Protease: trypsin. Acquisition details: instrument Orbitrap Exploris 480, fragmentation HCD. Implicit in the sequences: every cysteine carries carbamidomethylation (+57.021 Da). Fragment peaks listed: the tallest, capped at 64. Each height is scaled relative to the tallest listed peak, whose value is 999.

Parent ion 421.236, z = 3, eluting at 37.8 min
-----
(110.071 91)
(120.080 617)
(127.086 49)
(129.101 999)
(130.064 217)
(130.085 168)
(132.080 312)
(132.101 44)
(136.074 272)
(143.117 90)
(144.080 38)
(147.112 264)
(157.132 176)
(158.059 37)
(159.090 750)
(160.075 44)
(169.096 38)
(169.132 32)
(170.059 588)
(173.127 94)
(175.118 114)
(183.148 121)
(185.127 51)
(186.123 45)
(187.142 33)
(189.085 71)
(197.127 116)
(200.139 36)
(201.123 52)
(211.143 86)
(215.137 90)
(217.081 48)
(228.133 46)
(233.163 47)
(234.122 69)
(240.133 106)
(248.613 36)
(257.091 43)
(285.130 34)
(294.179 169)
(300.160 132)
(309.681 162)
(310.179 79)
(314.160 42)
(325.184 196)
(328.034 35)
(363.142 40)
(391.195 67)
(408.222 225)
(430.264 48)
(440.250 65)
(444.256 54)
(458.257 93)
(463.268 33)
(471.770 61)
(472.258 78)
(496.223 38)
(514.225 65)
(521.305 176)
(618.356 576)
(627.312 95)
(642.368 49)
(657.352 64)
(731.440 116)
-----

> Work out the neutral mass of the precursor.
1260.686 Da [(m/z − 1.00728) × 3].

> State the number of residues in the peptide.
It has 10 residues.

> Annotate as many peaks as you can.
- y1, 147.112
- y2, 294.179
- y3, 408.222
- y4, 521.305
- y5, 618.356
- y5++, 309.681
- y6, 731.440
- y1-H2O, 129.101
- y1-NH3, 130.085
- y3-NH3, 391.195
- b4-NH3, 514.225
- b5-NH3, 627.312
- b5-NH3++, 314.160
- int PLN, 325.184
- int SEKL, 458.257
- immonium F, 120.080
- immonium W, 159.090

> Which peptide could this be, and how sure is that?
WSEKLPLNFK
Certainty: 99%

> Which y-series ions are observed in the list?
y1, y2, y3, y4, y5 and y6.

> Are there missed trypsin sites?
Uncut after K4; total 1.

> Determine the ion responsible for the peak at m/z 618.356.
m/z 618.356, ion y5, the last 5 residues (PLNFK), charge 1+.